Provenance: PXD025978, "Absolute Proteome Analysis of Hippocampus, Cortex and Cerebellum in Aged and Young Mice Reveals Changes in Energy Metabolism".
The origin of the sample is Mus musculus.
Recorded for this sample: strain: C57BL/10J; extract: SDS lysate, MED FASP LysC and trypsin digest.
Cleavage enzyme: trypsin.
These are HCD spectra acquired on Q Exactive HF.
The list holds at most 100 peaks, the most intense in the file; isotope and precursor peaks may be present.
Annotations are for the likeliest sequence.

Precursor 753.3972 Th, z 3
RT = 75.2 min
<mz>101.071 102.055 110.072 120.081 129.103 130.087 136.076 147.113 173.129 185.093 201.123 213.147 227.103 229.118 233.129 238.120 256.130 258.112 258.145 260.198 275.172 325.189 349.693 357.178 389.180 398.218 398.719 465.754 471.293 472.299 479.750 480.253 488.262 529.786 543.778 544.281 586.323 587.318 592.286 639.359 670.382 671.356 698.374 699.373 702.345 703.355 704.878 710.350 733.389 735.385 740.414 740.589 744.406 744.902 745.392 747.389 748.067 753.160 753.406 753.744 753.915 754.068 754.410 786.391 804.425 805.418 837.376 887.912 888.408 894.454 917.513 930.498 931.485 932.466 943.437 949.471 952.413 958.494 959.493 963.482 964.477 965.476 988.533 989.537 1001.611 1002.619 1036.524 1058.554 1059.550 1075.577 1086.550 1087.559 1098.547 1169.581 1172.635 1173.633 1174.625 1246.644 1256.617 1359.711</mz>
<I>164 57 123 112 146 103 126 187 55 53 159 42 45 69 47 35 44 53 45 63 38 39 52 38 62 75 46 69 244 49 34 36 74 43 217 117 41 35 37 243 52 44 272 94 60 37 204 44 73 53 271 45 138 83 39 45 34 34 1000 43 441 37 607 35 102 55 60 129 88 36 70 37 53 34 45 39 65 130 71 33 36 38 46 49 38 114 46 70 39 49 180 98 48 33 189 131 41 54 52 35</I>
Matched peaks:
y1: 147.113
y2: 275.172
y4: 471.293
y5: 586.323
y6: 733.389
y7: 804.425
y8: 917.513
y10: 1075.577
y11: 1172.635
b2: 201.123
b6: 698.374
b6^2: 349.693
b7^2: 398.218
b8: 958.494
b8^2: 479.750
b9: 1086.550
b9^2: 543.778
b16^2: 894.454
y1-18: 129.103
y1-17: 130.087
y2-17: 258.145
y10-17: 1058.554
y10-17^2: 529.786
a2: 173.129
a6: 670.382
a8: 930.498
prec-18^3: 747.389
PS internal: 185.093
PSA-18 internal: 238.120
PSA internal: 256.130
PVQ internal: 325.189
PYQ internal: 389.180
PSALAF internal: 587.318
immonium Q: 101.071
immonium H: 110.072
immonium F: 120.081
immonium Y: 136.076
b7^2 isotope: 398.719
y4 isotope: 472.299
b8^2 isotope: 480.253
b9^2 isotope: 544.281
b6 isotope: 699.373
b8 isotope: 959.493
y10-17 isotope: 1059.550
b9 isotope: 1087.559
y11 isotope: 1173.633
Call: TVRHGFPYQPSALAFDPVQK 0.99
Mods: none
Monoisotopic mass: 2257.1644 Da
Share of listed intensity explained: 44%
Bonds covered: 13 of 19
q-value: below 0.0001
Protein match: Syntaxin-binding protein 5 (Stxbp5, Q8K400)
Taxon: Mus musculus
Neutral mass: 2257.170 Da
Residues the ladder does not order: T1-V2, R3-F6, S11-A12, P17-V18